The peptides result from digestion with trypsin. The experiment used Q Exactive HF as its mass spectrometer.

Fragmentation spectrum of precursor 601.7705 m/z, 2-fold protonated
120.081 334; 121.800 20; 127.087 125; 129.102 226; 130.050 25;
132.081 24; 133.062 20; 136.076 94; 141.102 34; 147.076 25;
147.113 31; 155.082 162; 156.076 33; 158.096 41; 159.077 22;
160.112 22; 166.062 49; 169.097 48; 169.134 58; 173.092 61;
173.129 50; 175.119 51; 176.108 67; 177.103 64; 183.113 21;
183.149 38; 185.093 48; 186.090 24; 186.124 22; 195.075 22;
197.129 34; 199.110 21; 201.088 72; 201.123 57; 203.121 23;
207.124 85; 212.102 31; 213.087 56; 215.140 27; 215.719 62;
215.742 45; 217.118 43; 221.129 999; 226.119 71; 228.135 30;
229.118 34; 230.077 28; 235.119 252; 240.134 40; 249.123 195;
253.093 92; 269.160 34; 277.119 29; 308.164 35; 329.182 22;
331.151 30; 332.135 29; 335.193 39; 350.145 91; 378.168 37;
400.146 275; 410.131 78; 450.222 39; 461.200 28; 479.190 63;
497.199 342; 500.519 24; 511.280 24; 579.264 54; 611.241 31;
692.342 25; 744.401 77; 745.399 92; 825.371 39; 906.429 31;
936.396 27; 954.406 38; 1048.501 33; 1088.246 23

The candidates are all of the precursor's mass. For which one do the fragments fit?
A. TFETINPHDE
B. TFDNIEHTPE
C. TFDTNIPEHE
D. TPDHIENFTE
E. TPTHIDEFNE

Answer: A (TFETINPHDE). b and y ions with a match: 7 for A, 2 for B, 2 for C, 1 for D and 1 for E.

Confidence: high
Peak identities:
  120.081 imm. F
  130.050 y1-H2O
  197.129 internal TI-H2O
  207.124 internal PH-CO
  212.102 internal NP
  215.140 internal TI
  221.129 a2
  228.135 internal IN
  235.119 internal PH
  249.123 b2
  253.093 internal HD
  277.119 internal FE
  329.182 internal TIN
  350.145 internal PHD
  378.168 b3
  400.146 y3
  461.200 b4-H2O
  479.190 y4-H2O
  497.199 y4
  611.241 y5
  825.371 y7
  936.396 y8-H2O
  954.406 y8